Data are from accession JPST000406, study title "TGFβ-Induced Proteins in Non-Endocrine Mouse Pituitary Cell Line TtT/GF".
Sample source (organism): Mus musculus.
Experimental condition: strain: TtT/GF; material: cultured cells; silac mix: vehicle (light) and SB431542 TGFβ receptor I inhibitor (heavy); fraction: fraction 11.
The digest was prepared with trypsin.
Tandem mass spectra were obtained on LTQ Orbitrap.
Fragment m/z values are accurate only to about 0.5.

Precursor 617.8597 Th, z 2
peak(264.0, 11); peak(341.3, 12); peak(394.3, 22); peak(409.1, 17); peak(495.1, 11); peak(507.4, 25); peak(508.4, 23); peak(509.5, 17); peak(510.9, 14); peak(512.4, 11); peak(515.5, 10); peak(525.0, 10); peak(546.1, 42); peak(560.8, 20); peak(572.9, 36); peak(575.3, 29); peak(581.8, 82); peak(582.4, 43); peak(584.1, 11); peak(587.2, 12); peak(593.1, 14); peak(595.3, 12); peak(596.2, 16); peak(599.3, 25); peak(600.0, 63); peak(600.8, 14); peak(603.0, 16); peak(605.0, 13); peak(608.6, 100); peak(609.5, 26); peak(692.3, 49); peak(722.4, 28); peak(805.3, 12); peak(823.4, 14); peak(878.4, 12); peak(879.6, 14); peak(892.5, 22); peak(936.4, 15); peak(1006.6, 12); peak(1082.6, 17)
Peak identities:
- 394.3: y3
- 507.4: y4
- 692.3: y6
- 892.5: y8
- 1082.6: b11
- 823.4: b9-H2O
- 936.4: b10-H2O
- 608.6: precursor-H2O^2+
Putative peptide: EAAASLGQILQK[Label:13C(6)]
Reliability: 99%
Competing matches: none close
Calculated monoisotopic mass: 1233.7024 Da | Precursor mass error: +2.0 ppm | Explained intensity: 28% | Backbone bonds with an ion: 5 of 11 | Observed mass: 1233.705 Da | Stretches of unproven order: E1-A4, S5-L6, G7-Q8, L10-Q11